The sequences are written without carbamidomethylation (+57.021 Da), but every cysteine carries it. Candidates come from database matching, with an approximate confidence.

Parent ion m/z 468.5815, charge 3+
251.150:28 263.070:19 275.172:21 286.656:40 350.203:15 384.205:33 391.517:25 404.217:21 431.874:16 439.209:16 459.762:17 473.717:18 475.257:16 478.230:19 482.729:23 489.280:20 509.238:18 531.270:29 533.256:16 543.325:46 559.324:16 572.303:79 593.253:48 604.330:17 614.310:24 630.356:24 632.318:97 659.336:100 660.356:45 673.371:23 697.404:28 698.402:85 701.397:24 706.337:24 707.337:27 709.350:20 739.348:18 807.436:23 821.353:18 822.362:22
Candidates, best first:
1. M(+15.99)RLNTLSPAEGAK (prob. 0.99)
Error: -0.8 ppm
Explained intensity: 34%
Bonds covered: 6 of 12
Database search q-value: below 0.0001
Precursor neutral mass: 1402.723 Da
Order not shown by the fragments: M1-N4, P8-A9, G11-K13
Annotation: y7 at 659.336; b5 at 632.318; y6 at 572.303; y6++ at 286.656; b4 at 531.270; b5-H2O at 614.310; y3 at 275.172; y4 at 404.217

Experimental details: The proteins had been digested by trypsin. The measurements used Orbitrap Exploris 480 as the mass spectrometer and HCD for fragmentation.